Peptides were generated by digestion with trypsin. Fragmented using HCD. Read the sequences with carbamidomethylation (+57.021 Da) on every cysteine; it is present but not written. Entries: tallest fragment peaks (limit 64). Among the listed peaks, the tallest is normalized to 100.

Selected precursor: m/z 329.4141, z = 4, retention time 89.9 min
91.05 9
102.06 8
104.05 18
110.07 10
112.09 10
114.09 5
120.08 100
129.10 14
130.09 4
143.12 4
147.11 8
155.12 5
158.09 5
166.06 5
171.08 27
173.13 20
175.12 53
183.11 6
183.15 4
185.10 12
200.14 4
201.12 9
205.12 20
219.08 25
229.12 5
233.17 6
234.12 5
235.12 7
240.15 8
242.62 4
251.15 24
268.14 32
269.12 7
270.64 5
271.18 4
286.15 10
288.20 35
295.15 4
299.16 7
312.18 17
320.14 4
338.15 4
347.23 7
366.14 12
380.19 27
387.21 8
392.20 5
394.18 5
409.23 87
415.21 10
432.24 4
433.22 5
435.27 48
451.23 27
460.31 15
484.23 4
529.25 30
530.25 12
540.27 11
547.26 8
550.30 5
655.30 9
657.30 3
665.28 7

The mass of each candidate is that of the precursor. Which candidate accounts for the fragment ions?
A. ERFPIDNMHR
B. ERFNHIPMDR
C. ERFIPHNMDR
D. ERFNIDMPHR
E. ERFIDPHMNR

D (ERFNIDMPHR).

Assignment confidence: 99%
Peak assignments: y1 175.12 | y2 312.18 | y3 409.23 | y3(2+) 205.12 | y4 540.27 | y4(2+) 270.64 | y5 655.30 | b2 286.15 | b3 433.22 | b4 547.26 | y1-17 158.09 | y2-17 295.15 | y3-17 392.20 | b2-18 268.14 | b3-18 415.21 | b4-18 529.25 | a1 102.06 | ID-28 internal 201.12 | ID internal 229.12 | PH internal 235.12 | immonium M 104.05 | immonium H 110.07 | immonium R-17 112.09 | immonium F 120.08